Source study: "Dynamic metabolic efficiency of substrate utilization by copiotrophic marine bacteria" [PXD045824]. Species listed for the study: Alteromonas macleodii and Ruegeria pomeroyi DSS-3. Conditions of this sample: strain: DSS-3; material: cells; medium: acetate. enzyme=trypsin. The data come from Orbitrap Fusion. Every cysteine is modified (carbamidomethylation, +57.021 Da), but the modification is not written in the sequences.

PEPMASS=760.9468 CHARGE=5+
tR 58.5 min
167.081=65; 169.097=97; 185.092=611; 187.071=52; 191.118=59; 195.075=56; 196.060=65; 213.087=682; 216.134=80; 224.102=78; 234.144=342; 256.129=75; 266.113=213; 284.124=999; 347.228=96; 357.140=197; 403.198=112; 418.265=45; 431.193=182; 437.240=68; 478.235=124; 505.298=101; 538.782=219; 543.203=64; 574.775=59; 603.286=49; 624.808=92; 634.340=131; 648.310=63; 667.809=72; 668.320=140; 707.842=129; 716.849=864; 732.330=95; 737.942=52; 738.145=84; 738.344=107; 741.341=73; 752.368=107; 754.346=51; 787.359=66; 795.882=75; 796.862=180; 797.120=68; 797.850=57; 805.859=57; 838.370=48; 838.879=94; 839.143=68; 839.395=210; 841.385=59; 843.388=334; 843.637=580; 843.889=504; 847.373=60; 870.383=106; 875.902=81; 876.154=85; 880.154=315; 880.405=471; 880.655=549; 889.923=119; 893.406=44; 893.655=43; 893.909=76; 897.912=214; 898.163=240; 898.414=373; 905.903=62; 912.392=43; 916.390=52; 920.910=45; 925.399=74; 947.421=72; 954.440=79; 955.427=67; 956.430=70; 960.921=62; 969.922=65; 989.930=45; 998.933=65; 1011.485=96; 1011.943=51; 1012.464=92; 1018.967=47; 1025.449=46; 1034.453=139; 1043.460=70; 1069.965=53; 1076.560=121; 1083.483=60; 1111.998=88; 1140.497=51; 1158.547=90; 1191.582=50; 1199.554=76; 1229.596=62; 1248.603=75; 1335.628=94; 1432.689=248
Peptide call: DPAFGENRPVTGAEHGEEETSSAPSGDGEQKESALSK
Chance of being right: 99%
Alternatives: none found
Modifications: none
Molecular formula: C156H242N46O65
Monoisotopic mass: 3799.7045 Da
Intensity explained: 53%
Cleavages seen: 23 of 36
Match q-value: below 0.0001
Organism: Ruegeria pomeroyi
Residues whose order the peaks leave open: G5-E14, G28-K31, S36-K37
Identified fragments: y(2) at 234.144; y(3) at 347.228; y(4) at 418.265; y(5) at 505.298; y(6) at 634.340; y(10) at 1076.560; y(10) 2+ at 538.782; y(11) at 1191.582; y(12) at 1248.603; y(12) 2+ at 624.808; y(13) at 1335.628; y(13) 2+ at 668.320; y(14) at 1432.689; y(14) 2+ at 716.849; y(14) 3+ at 478.235; y(15) 2+ at 752.368; y(16) 2+ at 795.882; y(17) 2+ at 839.395; y(18) 2+ at 889.923; y(19) 2+ at 954.440; y(20) 2+ at 1018.967; y(21) 2+ at 1083.483; y(22) 2+ at 1111.998; y(23) 3+ at 787.359; y(36) 5+ at 737.942; b(2) at 213.087; b(3) at 284.124; b(4) at 431.193; b(18) 2+ at 947.421; b(19) 2+ at 1011.943; y(2)-H2O at 216.134; y(8)-NH3 2+ at 437.240; y(14)-H2O 2+ at 707.842; b(2)-H2O at 195.075; b(3)-H2O at 266.113; b(22)-H2O 2+ at 1140.497; a(2) at 185.092; a(3) at 256.129; a(4) at 403.198; internal PA at 169.097; internal GE at 187.071; internal PSGD at 357.140; internal PSGDGE at 543.203; y(36) 5+ 13C at 738.145; y(36) 5+ 13C2 at 738.344